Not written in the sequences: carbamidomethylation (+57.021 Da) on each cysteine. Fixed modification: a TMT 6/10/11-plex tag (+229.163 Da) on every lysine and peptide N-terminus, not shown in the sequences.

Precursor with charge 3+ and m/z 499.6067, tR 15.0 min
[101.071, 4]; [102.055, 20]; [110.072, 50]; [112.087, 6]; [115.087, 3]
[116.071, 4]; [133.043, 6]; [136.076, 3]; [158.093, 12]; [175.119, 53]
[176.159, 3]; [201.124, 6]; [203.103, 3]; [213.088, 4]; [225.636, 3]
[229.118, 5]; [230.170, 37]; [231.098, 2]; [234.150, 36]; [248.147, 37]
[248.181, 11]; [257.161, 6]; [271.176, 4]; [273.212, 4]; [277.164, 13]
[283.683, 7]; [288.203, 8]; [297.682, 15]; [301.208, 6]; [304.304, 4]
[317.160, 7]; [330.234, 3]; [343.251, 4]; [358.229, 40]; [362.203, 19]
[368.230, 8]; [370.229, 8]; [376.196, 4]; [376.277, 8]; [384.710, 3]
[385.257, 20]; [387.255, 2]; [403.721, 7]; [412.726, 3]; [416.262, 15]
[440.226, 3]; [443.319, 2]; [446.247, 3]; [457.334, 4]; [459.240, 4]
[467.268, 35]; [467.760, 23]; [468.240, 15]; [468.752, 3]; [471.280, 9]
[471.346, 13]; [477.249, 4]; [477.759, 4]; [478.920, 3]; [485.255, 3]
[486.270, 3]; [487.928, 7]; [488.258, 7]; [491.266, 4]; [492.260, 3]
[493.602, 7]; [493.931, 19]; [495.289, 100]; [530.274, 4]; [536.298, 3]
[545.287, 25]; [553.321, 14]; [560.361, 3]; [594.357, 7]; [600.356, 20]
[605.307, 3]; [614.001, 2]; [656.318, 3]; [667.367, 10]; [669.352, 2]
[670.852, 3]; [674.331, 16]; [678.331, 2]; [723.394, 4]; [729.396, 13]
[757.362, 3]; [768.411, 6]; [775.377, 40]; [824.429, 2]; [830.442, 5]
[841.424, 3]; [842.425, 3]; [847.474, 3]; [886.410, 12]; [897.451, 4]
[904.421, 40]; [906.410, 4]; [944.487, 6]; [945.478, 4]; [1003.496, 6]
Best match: QLEETNHQLR, probability 99%
Formula: C60[13C]4H106N19[15N]O21 | Calculated mass: 1495.7946 Da | Error: +2.5 ppm | Bonds covered: 8 of 9 | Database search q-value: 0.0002 | Protein: Progesterone immunomodulatory binding factor 1 (Pibf1, D3ZU21) | Residues: 137-146 | Observed mass: 1495.798 Da | Residues whose order the peaks leave open: L2-E3
Identified fragments: 175.119: y1, 110.072: imm. H, 358.229: b1, 230.170: whole tag, 102.055: imm. E, 600.356: b3, 493.931: p-NH3+++, 416.262: y3, 553.321: y4, 729.396: b4, 277.164: y4++, 158.093: y1-NH3, 667.367: y5, 288.203: y2, 493.602: p-H2O+++, 768.411: y6, 944.487: b6, 112.087: imm. R-NH3, 830.442: b5, 271.176: y2-NH3, 897.451: y7, 376.196: y6-NH3++, 101.071: imm. Q, 330.234: a1, 384.710: y6++, 536.298: y4-NH3, 605.307: b8++, 440.226: y7-H2O++, 443.319: a2
Probable second peptide in the scan: QHVETECPLR/3 at m/z 499.93, with 385.257: y3, 495.289: b2, 545.287: y4, 594.357: b3, 674.331: y5, 723.394: b4, 775.377: y6, 904.421: y7

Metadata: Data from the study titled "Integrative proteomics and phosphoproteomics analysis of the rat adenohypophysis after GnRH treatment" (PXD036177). Species of origin: Rattus norvegicus. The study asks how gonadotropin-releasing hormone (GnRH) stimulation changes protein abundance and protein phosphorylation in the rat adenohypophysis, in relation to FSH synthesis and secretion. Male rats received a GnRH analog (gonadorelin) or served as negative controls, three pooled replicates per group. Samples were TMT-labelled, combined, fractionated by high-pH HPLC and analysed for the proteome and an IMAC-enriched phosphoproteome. Conditions of this sample: material: adenohypophysis; multiplexed conditions: negative control and GnRH (gonadorelin) treated. Proteins were subjected to digestion with trypsin. The instrument in this experiment was Q Exactive HF; ions were fragmented by HCD.